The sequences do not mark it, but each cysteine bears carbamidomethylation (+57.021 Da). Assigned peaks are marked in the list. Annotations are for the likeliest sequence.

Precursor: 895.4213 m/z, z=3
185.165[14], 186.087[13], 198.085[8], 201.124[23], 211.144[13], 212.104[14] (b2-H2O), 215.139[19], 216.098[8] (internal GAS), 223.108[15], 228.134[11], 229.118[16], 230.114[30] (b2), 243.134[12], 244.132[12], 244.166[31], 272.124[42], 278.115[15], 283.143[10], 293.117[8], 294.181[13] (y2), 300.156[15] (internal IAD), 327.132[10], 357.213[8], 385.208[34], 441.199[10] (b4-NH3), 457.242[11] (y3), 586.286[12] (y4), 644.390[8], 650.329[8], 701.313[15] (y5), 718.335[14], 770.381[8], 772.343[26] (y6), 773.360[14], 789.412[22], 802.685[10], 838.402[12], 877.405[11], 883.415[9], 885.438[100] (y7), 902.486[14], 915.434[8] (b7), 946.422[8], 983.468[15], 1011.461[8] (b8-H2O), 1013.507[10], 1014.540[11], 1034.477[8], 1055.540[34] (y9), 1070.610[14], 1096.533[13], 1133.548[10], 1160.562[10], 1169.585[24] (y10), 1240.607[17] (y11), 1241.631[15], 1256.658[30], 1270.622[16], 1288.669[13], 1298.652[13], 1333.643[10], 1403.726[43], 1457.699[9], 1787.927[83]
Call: QTLDFFYNAGASEANGIIADEYFK, probability 90%
Share of listed intensity explained: 31%; Organism: Danio rerio; Observed mass: 2683.242 Da

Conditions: The sample was prepared from Danio rerio. Experimental condition: material: regenerating mandible tissue. Protease for the digest: trypsin. Instrument: Q Exactive HF. Fragment peaks have been charge-reduced to 1+ wherever their charge could be determined.